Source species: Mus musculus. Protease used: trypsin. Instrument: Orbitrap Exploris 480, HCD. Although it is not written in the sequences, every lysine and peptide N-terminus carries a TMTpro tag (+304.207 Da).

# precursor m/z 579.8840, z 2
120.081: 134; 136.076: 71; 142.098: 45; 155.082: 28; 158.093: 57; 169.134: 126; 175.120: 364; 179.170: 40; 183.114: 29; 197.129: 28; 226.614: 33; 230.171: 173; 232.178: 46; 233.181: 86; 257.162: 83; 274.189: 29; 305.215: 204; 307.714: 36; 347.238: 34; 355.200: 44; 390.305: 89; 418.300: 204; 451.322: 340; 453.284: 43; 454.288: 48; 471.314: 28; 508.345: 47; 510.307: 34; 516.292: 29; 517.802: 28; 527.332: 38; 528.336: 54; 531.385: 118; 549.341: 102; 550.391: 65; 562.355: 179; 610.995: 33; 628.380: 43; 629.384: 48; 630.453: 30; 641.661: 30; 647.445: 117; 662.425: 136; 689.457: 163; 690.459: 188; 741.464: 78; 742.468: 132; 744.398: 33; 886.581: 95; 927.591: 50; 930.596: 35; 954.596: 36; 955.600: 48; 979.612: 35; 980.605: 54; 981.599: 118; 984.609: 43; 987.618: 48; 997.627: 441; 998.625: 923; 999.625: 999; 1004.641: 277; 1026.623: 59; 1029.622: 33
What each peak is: 175.120 [y1 +R]; 274.189 [y2 +V]; 527.332 [y5 +GPV]; 628.380 [y6 +T]; 741.464 [y7 +L]; 418.300 [b1 +I]; 531.385 [b2 +L]; 689.457 [b4 +TG]; 158.093 [y1-NH3]; 257.162 [y2-NH3]; 453.284 [y4-NH3]; 510.307 [y5-NH3]; 390.305 [a1]; 305.215 [cleaved tag]
Peptide call: ILTGPVVR
Certainty: favoured
Competing matches: LLTGPVVR (outside chance)
The sequence fits with Ile and with Leu.
Observed mass: 1157.753 Da